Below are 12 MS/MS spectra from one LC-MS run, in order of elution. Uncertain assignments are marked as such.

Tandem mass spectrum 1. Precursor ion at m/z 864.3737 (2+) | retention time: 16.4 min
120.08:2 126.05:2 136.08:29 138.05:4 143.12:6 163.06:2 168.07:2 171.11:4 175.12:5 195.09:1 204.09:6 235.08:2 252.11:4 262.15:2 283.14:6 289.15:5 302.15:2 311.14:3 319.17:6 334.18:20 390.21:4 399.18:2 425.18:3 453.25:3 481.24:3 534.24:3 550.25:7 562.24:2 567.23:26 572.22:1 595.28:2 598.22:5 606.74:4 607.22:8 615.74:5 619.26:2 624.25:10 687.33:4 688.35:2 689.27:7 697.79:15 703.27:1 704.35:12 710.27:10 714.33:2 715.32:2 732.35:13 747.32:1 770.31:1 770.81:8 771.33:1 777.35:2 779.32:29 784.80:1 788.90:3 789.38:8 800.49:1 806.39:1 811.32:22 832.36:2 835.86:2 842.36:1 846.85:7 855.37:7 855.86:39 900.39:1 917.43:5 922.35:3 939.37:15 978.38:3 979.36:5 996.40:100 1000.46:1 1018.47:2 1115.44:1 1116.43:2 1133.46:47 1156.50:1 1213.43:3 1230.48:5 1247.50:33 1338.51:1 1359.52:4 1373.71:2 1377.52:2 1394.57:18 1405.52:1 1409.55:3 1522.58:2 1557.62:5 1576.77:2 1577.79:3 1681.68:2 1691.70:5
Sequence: GIYFNHGQTC(cam)C(cam)AGSR (secure, 99%)
Modifications: carbamidomethylation on C10 and carbamidomethylation on C11; Elemental formula: C71H106N24O23S2; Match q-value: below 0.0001; From protein: Aldehyde dehydrogenase (SMACR_08869, A0A8S8ZEQ2); Organism: Sordaria macrospora
Matched peaks:
ion	m/z
immonium F	120.08
immonium Y	136.08
a2	143.12
b2	171.11
y1	175.12
internal HG	195.09
internal NH	252.11
y2	262.15
internal YF-28	283.14
y3-17	302.15
internal YF	311.14
y3	319.17
b3	334.18
y4	390.21
internal FNH	399.18
internal YFN	425.18
a4	453.25
b4	481.24
y5	550.25
internal YFNH	562.24
y10^2	567.23
b5	595.28
y11-17^2	615.74
y11^2	624.25
y12-17^2	689.27
y12^2	697.79
a6	704.35
y6	710.27
b6-18	714.33
b6-17	715.32
b6	732.35
y13-18^2	770.31
y13-17^2	770.81
y13^2	779.32
y7	811.32
y14^2	835.86
precursor-18^2	855.37
precursor-17^2	855.86
b8	917.43
y8-17	922.35
y8	939.37
y9-18	978.38
y9-17	979.36
y9	996.40
b9-18	1000.46
b9	1018.47
y10-18	1115.44
y10-17	1116.43
y10	1133.46
y11-17	1230.48
y11	1247.50
y12	1394.57
y13	1557.62

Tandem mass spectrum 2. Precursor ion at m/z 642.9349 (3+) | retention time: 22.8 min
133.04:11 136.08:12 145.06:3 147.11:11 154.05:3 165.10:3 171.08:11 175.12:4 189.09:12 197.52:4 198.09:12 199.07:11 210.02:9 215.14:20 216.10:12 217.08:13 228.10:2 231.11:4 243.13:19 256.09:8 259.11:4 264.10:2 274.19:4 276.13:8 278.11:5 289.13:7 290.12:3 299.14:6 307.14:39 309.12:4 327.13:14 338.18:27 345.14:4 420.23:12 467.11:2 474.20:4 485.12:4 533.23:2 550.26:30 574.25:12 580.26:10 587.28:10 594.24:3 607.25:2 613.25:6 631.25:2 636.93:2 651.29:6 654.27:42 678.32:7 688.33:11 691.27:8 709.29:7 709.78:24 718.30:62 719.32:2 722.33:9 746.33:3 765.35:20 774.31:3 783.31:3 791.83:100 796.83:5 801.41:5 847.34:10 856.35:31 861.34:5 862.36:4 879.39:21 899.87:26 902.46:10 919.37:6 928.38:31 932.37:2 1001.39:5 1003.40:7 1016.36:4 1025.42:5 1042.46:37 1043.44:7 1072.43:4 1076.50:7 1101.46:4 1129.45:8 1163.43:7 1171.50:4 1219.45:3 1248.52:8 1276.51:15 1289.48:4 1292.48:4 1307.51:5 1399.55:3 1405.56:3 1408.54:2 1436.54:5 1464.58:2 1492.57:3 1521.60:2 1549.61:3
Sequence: AGSEFQC(cam)GRD(-h2o)DAAC(cam)LC(cam)K (uncertain, 45%); alternatively AGSEFQC(cam)GRDD(-h2o)AAC(cam)LC(cam)K (uncertain, 45%)
The site of the modification is ambiguous.
From protein: CFEM domain-containing protein (SMACR_07261, A0A8S8ZM81); Organism: Sordaria macrospora
Matched peaks, taking the likeliest candidate:
ion	m/z
internal GS	145.06
y1	147.11
internal SE-28	189.09
b3-18	198.09
internal SE-18	199.07
b3	216.10
internal SE	217.08
internal FQ	276.13
y2-18	289.13
y2-17	290.12
y2	307.14
b4-18	327.13
b4	345.14
y3	420.23
b5-18	474.20
y10^2	574.25
y4	580.26
precursor-18^3	636.93
y5	651.29
y11^2	654.27
y12-18^2	709.29
y12-17^2	709.78
y12^2	718.30
y6	722.33
y13-17^2	783.31
y13^2	791.83
y14-18^2	847.34
y14^2	856.35
y15^2	899.87
y16-18^2	919.37
y16^2	928.38
b10-18	1072.43
b12	1276.51
y11	1307.51

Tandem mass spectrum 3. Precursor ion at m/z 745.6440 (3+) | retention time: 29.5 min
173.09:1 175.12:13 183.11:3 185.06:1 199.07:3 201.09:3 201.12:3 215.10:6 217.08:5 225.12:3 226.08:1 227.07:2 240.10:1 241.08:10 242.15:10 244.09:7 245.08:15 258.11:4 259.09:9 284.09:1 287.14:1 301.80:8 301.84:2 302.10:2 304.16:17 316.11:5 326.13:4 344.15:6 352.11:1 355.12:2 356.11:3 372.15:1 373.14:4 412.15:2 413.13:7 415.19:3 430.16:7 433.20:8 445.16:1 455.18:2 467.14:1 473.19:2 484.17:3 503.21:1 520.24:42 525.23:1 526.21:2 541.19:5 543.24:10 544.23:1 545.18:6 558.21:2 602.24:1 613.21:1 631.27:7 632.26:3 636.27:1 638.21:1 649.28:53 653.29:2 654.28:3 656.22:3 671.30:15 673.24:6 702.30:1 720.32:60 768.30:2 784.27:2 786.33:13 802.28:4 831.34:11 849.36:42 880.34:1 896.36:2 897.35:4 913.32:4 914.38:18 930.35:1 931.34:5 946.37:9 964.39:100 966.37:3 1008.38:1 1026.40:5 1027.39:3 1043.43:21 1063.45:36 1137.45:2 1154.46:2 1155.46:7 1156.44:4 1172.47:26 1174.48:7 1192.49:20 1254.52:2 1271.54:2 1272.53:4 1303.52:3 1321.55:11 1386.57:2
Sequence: IQN(deam)GEQDQEEVDEAESEER (probable, 95%)
Modifications: deamidation on N3; Elemental formula: C87H135N25O44; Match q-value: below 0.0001; From protein: 5-oxoprolinase (SMACR_03136, A0A8S8ZXX1); Organism: Sordaria macrospora
Matched peaks:
ion	m/z
internal EA-28	173.09
y1	175.12
internal ES-18	199.07
internal EA	201.09
internal VD	215.10
internal ES	217.08
b2-17	225.12
internal DE-18	227.07
internal EQ-18	240.10
internal EE-18	241.08
b2	242.15
internal QN(deam)	244.09
internal DE	245.08
internal EQ	258.11
internal EE	259.09
internal N(deam)GE-18	284.09
y2-17	287.14
internal N(deam)GE	302.10
y2	304.16
internal DEA	316.11
internal EVD-18	326.13
internal EVD	344.15
internal EQD-18	355.12
internal QDQ	372.15
internal EQD	373.14
internal QN(deam)GE	430.16
y3	433.20
internal DEAE	445.16
internal EEVD	473.19
y4-17	503.21
y4	520.24
b5-18	525.23
b5-17	526.21
b5	543.24
y5-18	631.27
y5	649.28
b6-18	653.29
b6-17	654.28
b6	671.30
y6-18	702.30
y6	720.32
b7	786.33
y7-18	831.34
y7	849.36
b8	914.38
y8-18	946.37
y8	964.39
b9-17	1026.40
b9	1043.43
y9	1063.45
b10-18	1154.46
b10	1172.47
y10-18	1174.48
y10	1192.49
b11-17	1254.52
b11	1271.54
y11	1321.55
b12	1386.57

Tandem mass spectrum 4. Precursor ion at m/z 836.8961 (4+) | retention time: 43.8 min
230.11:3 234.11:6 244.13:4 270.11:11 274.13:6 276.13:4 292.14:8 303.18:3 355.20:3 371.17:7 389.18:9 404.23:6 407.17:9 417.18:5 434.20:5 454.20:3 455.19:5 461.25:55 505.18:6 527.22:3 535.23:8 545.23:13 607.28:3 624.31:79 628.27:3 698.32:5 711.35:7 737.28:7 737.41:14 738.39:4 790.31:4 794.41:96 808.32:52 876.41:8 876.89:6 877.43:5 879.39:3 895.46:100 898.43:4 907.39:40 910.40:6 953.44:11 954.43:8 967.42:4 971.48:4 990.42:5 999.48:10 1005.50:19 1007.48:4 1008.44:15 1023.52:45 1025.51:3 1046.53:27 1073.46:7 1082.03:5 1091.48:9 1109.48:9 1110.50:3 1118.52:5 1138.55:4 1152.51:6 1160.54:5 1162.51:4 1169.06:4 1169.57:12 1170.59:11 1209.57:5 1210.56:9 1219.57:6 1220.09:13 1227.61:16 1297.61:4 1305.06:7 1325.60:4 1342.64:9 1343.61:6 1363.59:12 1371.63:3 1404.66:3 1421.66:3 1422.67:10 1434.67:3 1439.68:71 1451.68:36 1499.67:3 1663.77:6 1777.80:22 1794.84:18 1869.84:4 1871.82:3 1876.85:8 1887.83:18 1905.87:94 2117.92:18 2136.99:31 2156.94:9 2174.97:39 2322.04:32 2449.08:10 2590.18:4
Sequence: GPHDGASDAVTTVSRPDNQPN(deam)GFQTGLYGTQR (secure, 99%)
Modifications: deamidation on N21; Elemental formula: C140H214N44O52; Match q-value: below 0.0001; From protein: Uncharacterized protein (SMACR_00736, A0A8S9A4V8); Organism: Sordaria macrospora
Matched peaks:
ion	m/z
internal PN(deam)G	270.11
b3-18	274.13
internal FQ	276.13
b3	292.14
y2	303.18
y3	404.23
b4	407.17
internal PN(deam)GF	417.18
internal GFQT	434.20
b10^2	454.20
internal PDNQ	455.19
y4	461.25
b6	535.23
internal PN(deam)GFQ	545.23
y5-17	607.28
y5	624.31
y13-18^2	711.35
b8	737.28
b9-18	790.31
y7	794.41
b9	808.32
y8	895.46
b10	907.39
b19^2	953.44
b11-18	990.42
y9-18	1005.50
b11	1008.44
y9	1023.52
b12-18	1091.48
b12	1109.48
b23-18^2	1152.51
y21-17^2	1160.54
y21^2	1169.06
y10	1170.59
y11	1227.61
y12-17	1325.60
y12	1342.64
y13-18	1421.66
y13-17	1422.67
b15-17	1434.67
y13	1439.68
b15	1451.68
b17	1663.77
b18	1777.80
y17-17	1876.85
b19-18	1887.83
b19	1905.87
b21	2117.92
y19	2136.99
b22-18	2156.94
b22	2174.97
b23	2322.04
b26-18	2590.18

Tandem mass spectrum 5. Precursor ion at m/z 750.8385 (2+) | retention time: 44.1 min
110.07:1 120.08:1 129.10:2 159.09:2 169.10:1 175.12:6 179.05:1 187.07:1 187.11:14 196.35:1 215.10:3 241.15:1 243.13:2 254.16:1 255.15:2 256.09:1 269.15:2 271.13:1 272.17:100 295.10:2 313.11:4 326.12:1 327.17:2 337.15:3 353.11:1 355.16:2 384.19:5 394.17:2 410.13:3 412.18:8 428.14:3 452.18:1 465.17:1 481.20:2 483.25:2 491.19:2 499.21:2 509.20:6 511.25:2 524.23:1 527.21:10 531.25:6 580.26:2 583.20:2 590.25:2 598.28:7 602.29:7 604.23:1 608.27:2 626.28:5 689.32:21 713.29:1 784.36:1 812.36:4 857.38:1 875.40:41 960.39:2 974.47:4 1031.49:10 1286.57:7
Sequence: DVD(-h2o)GTGVWSAGSDPR (favoured, 75%); alternatively DVDGT(-h2o)GVWSAGSDPR (outside chance, 15%)
The site of the modification is ambiguous.
From protein: Lincomycin-condensing protein lmbA (SMACR_04456, A0A8S8ZUP2); Organism: Sordaria macrospora
Matched peaks, taking the likeliest candidate:
ion	m/z
immonium W	159.09
y1	175.12
a2	187.11
b2	215.10
y2-18	254.16
y2-17	255.15
internal D(-h2o)GT	256.09
y2	272.17
internal D(-h2o)GTG	313.11
internal VD(-h2o)GT	355.16
b5-18	452.18
a6	499.21
b6-18	509.20
b6	527.21
y5	531.25
a7	598.28
y6	602.29
b7-18	608.27
b7	626.28
y7	689.32
a8	784.36
b8	812.36
y8-18	857.38
y8	875.40
y9	974.47
y10	1031.49
y13	1286.57

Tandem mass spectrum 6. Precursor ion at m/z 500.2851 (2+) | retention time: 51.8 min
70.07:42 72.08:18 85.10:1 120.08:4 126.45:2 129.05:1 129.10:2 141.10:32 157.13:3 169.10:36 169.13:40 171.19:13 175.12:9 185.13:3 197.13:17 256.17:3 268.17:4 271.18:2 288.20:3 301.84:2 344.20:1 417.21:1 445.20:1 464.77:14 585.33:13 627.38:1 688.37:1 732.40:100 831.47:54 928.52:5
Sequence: APVFD(-h2o)TVIR (favoured, 75%); alternatively APVFDT(-h2o)VIR (outside chance, 15%)
The site of the modification is ambiguous.
From protein: alcohol dehydrogenase (SMACR_02442, A0A8S8ZTK0); Organism: Sordaria macrospora
Matched peaks, taking the likeliest candidate:
ion	m/z
immonium P	70.07
immonium V	72.08
immonium F	120.08
a2	141.10
b2	169.10
internal PV-28	169.13
y1	175.12
internal PV	197.13
b3	268.17
y2-17	271.18
y2	288.20
internal PVF	344.20
internal VFD(-h2o)T	445.20
y8^2	464.77
y5	585.33
y6	732.40
y7	831.47
y8	928.52

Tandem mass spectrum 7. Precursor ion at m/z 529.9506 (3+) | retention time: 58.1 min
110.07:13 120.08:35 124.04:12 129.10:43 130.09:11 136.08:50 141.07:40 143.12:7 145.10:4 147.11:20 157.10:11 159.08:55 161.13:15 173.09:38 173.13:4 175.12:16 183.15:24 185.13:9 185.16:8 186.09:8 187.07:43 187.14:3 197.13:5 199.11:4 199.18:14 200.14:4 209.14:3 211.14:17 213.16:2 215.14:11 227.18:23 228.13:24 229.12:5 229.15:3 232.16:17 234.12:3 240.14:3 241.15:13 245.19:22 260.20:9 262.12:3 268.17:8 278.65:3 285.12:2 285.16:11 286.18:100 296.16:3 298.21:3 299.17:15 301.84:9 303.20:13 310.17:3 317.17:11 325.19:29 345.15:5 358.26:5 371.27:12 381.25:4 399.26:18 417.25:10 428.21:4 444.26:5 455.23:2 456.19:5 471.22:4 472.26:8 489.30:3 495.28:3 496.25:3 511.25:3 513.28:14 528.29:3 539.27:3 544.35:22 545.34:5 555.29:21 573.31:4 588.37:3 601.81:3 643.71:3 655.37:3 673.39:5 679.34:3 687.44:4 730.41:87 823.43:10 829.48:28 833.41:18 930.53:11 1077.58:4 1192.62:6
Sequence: GEPLNFTVGQ(deam)GQVIK (secure, 98%)
Modifications: deamidation on Q10; Elemental formula: C71H114N18O23; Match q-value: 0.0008; From protein: peptidylprolyl isomerase (SMACR_04446, A0A8S8ZUN0); Organism: Sordaria macrospora
Matched peaks:
ion	m/z
immonium F	120.08
y1-18	129.10
y1-17	130.09
y1	147.11
a2	159.08
b2	187.07
y2	260.20
internal GQV	285.16
internal PLN	325.19
internal PLNF	472.26
b5	511.25
y5	544.35
internal PLNFT	573.31
y6	673.39
y7	730.41
y8	829.48
y9	930.53

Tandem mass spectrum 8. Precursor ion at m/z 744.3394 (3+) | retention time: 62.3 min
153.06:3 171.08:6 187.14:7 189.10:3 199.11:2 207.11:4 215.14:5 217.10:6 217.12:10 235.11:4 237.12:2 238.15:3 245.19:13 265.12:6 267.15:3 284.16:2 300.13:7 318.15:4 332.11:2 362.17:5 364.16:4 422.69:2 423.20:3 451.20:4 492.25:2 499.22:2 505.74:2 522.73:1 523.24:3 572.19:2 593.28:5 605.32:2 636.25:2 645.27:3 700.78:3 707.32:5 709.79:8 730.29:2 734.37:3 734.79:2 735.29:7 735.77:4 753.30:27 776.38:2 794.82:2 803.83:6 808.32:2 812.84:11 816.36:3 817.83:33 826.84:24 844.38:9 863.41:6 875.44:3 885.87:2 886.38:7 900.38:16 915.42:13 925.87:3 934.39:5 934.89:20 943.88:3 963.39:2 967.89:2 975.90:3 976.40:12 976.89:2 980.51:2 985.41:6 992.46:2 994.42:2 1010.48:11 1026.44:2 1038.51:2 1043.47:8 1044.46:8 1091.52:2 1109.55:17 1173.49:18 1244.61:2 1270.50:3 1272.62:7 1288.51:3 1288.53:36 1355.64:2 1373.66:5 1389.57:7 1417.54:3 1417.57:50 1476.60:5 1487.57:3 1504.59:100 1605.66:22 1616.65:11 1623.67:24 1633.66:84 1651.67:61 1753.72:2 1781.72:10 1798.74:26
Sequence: GAANHAANHAEEDESFFSTIL (secure, 99%)
Modifications: none; Elemental formula: C96H139N27O35; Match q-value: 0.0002; From protein: DUF7721 domain-containing protein (SMACR_00186, A0A8S9A4J2); Organism: Sordaria macrospora
Matched peaks:
ion	m/z
internal TI-28	187.14
internal SF-28	207.11
internal TI	215.14
internal SF-18	217.10
internal SF	235.11
y2	245.19
internal DES	332.11
b9^2	422.69
b5	451.20
b11^2	522.73
b7	593.28
b13-17^2	636.25
b14-17^2	700.78
b8	707.32
b9	844.38
b10	915.42
b18-18^2	934.39
b11-18	1026.44
y19-17^2	1043.47
b11	1044.46
b13	1288.53
a14	1389.57
b14	1417.57
a15	1476.60
b15-17	1487.57
b15	1504.59
a16	1623.67
b16-18	1633.66
b16	1651.67
b17-17	1781.72
b17	1798.74

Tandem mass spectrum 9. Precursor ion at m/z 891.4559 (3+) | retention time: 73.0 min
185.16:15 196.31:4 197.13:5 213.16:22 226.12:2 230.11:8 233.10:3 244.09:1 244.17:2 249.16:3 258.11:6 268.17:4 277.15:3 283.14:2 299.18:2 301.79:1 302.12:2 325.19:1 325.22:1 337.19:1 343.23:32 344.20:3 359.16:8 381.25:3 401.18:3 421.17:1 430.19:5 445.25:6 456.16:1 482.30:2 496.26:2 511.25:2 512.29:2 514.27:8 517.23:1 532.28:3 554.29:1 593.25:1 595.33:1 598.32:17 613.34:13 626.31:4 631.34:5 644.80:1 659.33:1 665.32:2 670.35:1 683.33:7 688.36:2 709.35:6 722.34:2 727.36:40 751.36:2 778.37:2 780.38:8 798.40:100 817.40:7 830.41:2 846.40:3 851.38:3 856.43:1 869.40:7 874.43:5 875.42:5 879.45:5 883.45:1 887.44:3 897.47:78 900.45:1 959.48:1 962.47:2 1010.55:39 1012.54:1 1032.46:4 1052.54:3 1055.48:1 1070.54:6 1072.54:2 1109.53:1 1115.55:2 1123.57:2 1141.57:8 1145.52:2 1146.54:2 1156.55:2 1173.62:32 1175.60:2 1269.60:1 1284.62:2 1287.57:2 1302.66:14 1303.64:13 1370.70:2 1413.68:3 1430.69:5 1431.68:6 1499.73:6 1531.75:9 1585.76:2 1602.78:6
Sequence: VIMTSVGEGPVATQEYLVAED(-h2o)GTPVK (favoured, 75%); alternatively VIMTSVGEGPVATQEYLVAEDGT(-h2o)PVK (outside chance, 15%)
The site of the modification is ambiguous.
From protein: Diphosphomevalonate decarboxylase (SMACR_03607, A0A8S8ZZ78); Organism: Sordaria macrospora
Matched peaks, taking the likeliest candidate:
ion	m/z
a2	185.16
internal PV	197.13
b2	213.16
internal TQ	230.11
internal MT	233.10
internal GEG	244.09
internal YL-28	249.16
internal QE	258.11
internal PVA	268.17
internal YL	277.15
internal GPVA	325.19
y3-18	325.22
y3	343.23
b3	344.20
internal TQE	359.16
internal QEY	421.17
internal ATQE	430.19
b4	445.25
b5-18	514.27
b5	532.28
y6	598.32
b6-18	613.34
internal PVATQE	626.31
b6	631.34
b7-18	670.35
b7	688.36
y7-18	709.35
y7	727.36
y8-18	780.38
y8	798.40
b8	817.40
b9-18	856.43
b9	874.43
y9-18	879.45
y9	897.47
y10	1010.55
b11-18	1052.54
b11	1070.54
b12-18	1123.57
b12	1141.57
y23-17^2	1156.55
y11	1173.62
y12	1302.66
b14	1370.70
y13-17	1413.68
y13	1430.69
y13 13C	1431.68
b15	1499.73
y14	1531.75
y15-17	1585.76
y15	1602.78

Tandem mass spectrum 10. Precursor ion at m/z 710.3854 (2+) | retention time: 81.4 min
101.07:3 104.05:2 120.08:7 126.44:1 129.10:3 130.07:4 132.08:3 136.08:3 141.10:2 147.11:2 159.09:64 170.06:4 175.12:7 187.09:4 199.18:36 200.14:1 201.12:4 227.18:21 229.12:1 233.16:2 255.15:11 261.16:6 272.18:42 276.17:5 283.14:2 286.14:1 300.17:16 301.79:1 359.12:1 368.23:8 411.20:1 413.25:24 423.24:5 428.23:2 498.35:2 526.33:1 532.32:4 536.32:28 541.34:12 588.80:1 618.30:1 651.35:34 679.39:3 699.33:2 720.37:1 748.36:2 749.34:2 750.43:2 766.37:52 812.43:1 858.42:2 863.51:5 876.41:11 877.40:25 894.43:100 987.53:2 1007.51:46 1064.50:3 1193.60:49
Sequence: IIWIQN(deam)DLFTR (secure, 99%)
Modifications: deamidation on N6; Elemental formula: C67H102N16O18; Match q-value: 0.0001; From protein: Globin-sensor domain-containing protein (SMACR_00294, A0A8S9A5U9); Organism: Sordaria macrospora
Matched peaks:
ion	m/z
immonium Q	101.07
immonium F	120.08
immonium W	159.09
y1	175.12
a2	199.18
internal DL-28	201.12
b2	227.18
internal DL	229.12
internal LF-28	233.16
internal LF	261.16
internal IW-28	272.18
y2	276.17
internal IW	300.17
internal QN(deam)D	359.12
b3	413.25
y3	423.24
internal WIQ	428.23
y4	536.32
y5	651.35
y6-18	748.36
y6-17	749.34
y6	766.37
y7-18	876.41
y7-17	877.40
y7	894.43
y8	1007.51
y9	1193.60

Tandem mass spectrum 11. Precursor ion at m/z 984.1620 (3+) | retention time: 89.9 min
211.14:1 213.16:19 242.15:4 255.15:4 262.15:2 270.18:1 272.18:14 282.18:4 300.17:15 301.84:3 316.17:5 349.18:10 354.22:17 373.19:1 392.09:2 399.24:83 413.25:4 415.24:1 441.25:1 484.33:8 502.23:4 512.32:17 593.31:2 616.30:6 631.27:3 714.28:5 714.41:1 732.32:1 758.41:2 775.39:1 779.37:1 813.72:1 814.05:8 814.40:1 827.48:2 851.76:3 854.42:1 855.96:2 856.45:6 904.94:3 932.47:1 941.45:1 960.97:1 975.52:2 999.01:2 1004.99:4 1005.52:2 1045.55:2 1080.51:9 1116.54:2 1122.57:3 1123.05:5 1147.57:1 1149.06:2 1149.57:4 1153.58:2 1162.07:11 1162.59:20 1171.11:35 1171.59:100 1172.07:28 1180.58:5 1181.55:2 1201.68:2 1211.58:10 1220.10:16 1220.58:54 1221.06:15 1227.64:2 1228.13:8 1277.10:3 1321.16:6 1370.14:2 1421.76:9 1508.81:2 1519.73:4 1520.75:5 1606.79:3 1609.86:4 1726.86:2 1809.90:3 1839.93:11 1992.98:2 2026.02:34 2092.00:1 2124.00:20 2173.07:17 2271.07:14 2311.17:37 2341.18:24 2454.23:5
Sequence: VLWLPAFGEETTSPVAATPIRPS(ph)TSSR (uncertain, 60%); alternatively VLWLPAFGEETTSPVAATPIRPST(ph)SSR (outside chance, 30%); alternatively VLWLPAFGEETTSPVAATPIRPSTS(ph)SR (outside chance, 5%)
The site of the modification is ambiguous.
From protein: MSP domain-containing protein (SMACR_05523, A0A8S9A087); Organism: Sordaria macrospora
Matched peaks, taking the likeliest candidate:
ion	m/z
internal LP	211.14
b2	213.16
internal VAA	242.15
y2	262.15
internal LW-28	272.18
internal LPA	282.18
internal LW	300.17
internal PAF	316.17
y3	349.18
internal PAFG	373.19
b3	399.24
internal LWL	413.25
a4	484.33
internal PAFGE	502.23
b4	512.32
y6-98	616.30
internal PAFGEE	631.27
y6	714.28
b7	827.48
y16^2	854.42
y17-98^2	855.96
y17^2	904.94
y18-17^2	960.97
y9	1080.51
y22-98^2	1122.57
y23-98^2	1171.11
y10	1181.55
y23-17^2	1211.58
y23^2	1220.10
y24-98^2	1227.64
y14-98	1421.76
y15-98	1508.81
y14	1519.73
y15	1606.79
y16-98	1609.86
y18-98	1839.93
y20-98	2026.02
y20	2124.00
y21-98	2173.07
y21	2271.07
y23-98	2341.18
y24-98	2454.23

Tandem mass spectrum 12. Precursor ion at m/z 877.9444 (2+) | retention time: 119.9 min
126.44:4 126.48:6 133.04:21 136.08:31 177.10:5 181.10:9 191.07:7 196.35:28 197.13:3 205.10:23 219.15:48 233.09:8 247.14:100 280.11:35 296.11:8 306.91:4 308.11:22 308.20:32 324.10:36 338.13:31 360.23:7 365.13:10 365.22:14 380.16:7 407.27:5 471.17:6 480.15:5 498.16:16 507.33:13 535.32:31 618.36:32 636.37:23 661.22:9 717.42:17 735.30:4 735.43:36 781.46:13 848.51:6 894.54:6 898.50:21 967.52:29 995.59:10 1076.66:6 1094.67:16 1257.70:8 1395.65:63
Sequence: VFLPPIGGLTVYC(cam)FGD (secure, 99%)
Modifications: carbamidomethylation on C13; Elemental formula: C84H123N17O22S; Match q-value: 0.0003; From protein: GTP cyclohydrolase II (SMACR_07018, A0A8S8ZCW7); Organism: Sordaria macrospora
Matched peaks:
ion	m/z
immonium C(cam)	133.04
immonium Y	136.08
internal FG-28	177.10
y2	191.07
internal FG	205.10
a2	219.15
b2	247.14
internal C(cam)F-28	280.11
internal YC(cam)-28	296.11
internal C(cam)F	308.11
internal LPP	308.20
internal YC(cam)	324.10
y3	338.13
b3	360.23
internal C(cam)FG	365.13
internal PPIG	365.22
y4-18	480.15
y4	498.16
internal PPIGGL	535.32
y5	661.22
b8	781.46
b9	894.54
b10	995.59
y13	1395.65

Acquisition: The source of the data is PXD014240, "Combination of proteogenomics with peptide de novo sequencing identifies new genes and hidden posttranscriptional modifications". Organism(s): Sordaria macrospora. Experimental condition: strain: R19027 (wild type); genotype: wild type; genome: PRJNA391581; material: mycelium; time: 7 days; medium: BMM liquid medium; method: trypsin digestion, pH 8. Peptides were generated by digestion with trypsin.